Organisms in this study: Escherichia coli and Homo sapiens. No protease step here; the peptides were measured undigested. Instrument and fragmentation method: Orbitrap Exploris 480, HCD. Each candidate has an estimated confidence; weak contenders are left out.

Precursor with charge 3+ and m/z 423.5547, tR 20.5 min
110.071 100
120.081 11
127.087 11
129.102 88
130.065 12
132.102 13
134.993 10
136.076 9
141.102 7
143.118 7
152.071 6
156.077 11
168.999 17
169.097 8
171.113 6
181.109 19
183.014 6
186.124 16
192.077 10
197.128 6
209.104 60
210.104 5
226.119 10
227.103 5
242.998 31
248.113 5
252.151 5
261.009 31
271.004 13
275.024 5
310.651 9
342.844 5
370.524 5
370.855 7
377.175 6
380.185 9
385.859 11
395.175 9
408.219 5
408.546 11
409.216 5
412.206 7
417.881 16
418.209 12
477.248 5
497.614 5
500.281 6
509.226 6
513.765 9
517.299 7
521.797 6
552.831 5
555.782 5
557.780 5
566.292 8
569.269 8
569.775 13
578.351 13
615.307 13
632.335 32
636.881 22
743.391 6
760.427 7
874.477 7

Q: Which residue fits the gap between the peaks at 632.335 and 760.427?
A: The residue matching the gap of 128.092 is lysine (K), residue mass 128.095.

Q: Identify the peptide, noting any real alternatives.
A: HAWNKDRTQI, very high

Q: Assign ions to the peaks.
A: imm. H = 110.07, y1 = 132.10, a2 = 181.11, b2 = 209.10, b5-NH3^2+ = 310.65, b3-H2O = 377.18, b3 = 395.18, prec-NH3^3+ = 417.88, y4-NH3 = 500.28, b4 = 509.23, y9-NH3^2+ = 557.78, y9^2+ = 566.29, y5-NH3 = 615.31, y5 = 632.34, y6-NH3 = 743.39, y6 = 760.43, y7 = 874.48

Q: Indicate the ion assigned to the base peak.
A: The ion imm. H accounts for m/z 110.071: the immonium ion of histidine.

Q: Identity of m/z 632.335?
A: At m/z 632.335: y5, corresponding to the last 5 residues (DRTQI), charge 1+.